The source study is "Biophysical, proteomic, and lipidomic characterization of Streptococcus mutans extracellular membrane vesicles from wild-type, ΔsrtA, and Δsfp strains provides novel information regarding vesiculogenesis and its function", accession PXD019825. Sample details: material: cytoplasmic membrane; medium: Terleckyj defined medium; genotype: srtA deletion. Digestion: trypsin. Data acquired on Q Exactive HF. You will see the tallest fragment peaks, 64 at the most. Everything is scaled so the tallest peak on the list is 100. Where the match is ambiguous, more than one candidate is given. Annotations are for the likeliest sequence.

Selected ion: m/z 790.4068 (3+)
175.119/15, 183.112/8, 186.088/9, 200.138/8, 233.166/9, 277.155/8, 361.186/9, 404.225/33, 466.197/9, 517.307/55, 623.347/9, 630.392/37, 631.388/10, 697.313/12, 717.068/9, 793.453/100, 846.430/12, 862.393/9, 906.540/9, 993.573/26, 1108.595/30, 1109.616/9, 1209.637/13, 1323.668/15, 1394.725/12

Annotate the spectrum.
m/z 175.119: y1
m/z 186.088: internal-AN
m/z 277.155: internal-IY
m/z 361.186: internal-AAAF
m/z 404.225: y3
m/z 517.307: y4
m/z 630.392: y5
m/z 697.313: b8-H2O
m/z 793.453: y6
m/z 862.393: b9
m/z 906.540: y7
m/z 993.573: y8
m/z 1108.595: y9
m/z 1209.637: y10
m/z 1394.725: y12

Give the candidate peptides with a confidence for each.
#1 EGDSLAAAFIANTDSIYILTQR (prob. 99%)

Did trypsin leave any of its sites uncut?
No missed cleavages.